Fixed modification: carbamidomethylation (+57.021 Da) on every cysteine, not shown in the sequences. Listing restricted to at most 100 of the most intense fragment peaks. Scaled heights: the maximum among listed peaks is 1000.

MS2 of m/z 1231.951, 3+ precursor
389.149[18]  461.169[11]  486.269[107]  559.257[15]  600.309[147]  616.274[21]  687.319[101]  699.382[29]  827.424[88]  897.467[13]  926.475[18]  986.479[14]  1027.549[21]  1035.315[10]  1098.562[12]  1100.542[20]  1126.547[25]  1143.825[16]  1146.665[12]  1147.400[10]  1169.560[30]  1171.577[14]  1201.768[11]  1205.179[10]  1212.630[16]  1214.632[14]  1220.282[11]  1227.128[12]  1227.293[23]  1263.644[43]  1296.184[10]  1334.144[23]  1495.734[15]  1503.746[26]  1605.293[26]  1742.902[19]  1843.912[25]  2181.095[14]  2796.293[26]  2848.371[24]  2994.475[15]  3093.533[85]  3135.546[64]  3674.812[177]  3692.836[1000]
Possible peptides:
1. CDIAVGAPLNSAPTQQVQTTQAQTGQTVQVNPNQK isolated at M+1 - weak, 50%
2. CDIAVGAPLNSAPTQQVQTTQAQ[+0.9840]TGQTVQVNPNQK - very weak, 30%
3. CDIAVGAPLNSAPTQQVQTTQ[+0.9840]AQTGQTVQVNPNQK - very weak, 10%
4. something else - very weak, 10%
From protein: Hypothetical lipoprotein (Fjoh_1339, A5FK94)
Observed mass: 3692.831 Da (M+1 peak)
Matched peaks for the first candidate:
mz,ion
486.269,y4
600.309,y5 +N
699.382,y6 +V
827.424,y7 +Q
1027.549,y9 +TV
1212.630,y11 +GQ
1503.746,y28^2
389.149,b3 +CDI
559.257,b5 +AV
616.274,b6 +G
687.319,b7 +A
897.467,b9 +PL
1169.560,b12 +NSA
1495.734,b15 +PTQ
2181.095,b21
2994.475,b29
3093.533,b30 +V
2848.371,b28-18
3692.836,precursor

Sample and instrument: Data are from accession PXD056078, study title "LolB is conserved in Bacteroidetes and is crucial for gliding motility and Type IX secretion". The specimen is from Flavobacterium johnsoniae. The digest was prepared with trypsin. Data were collected on timsTOF Pro.